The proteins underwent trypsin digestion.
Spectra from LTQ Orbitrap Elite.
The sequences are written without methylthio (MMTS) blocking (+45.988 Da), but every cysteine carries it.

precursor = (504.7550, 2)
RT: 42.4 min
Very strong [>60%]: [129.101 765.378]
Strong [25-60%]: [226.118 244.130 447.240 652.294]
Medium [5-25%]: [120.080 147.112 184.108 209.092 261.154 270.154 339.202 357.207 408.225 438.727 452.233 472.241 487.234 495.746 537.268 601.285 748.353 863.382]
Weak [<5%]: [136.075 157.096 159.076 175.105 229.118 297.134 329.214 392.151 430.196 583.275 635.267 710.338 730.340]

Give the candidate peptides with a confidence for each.
DKVEEFNK (confidence 99%)

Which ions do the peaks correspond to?
129.101: y1-H2O, 765.378: y6, 226.118: b2-H2O, 244.130: b2, 447.240: y7^2, 495.746: parent-H2O^2, 147.112: y1, 261.154: y2, 537.268: y4, 408.225: y3, 748.353: b6, 472.241: b4, 438.727: y7-NH3^2, 120.080: F immonium, 601.285: b5, 730.340: b6-H2O, 229.118: internal-VE, 583.275: b5-H2O